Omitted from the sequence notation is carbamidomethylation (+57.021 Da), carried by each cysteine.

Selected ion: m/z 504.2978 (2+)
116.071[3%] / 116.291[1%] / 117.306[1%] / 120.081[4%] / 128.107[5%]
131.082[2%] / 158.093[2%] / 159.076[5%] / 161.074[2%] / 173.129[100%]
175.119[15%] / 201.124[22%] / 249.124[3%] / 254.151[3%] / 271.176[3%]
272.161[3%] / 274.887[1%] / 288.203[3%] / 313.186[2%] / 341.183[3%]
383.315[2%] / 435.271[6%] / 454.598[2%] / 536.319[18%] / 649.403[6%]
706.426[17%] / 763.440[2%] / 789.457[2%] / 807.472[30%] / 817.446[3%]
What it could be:
#1 SLTGLTFIR (prob. 99%)
Calculated monoisotopic mass: 1006.5811 Da
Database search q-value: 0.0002
Order not shown by the fragments: S1-L2
Interpreted peaks:
y1 175.12
y2 288.20
y3 435.27
y4 536.32
y5 649.40
y6 706.43
y7 807.47
b2 201.12
y1-NH3 158.09
y2-NH3 271.18
y7-H2O 789.46
b4-H2O 341.18
a2 173.13
internal TG-CO 131.08
internal TG 159.08
internal TF 249.12
internal LTG-H2O 254.15
internal LTG 272.16
imm(F) 120.08

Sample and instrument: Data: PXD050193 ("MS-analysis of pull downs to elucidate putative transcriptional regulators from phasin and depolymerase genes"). The material is from Cupriavidus necator H16. The digest was prepared with trypsin. The data come from Q Exactive HF. Processing: isotope clusters collapsed and converted to charge 1; other peaks left as measured.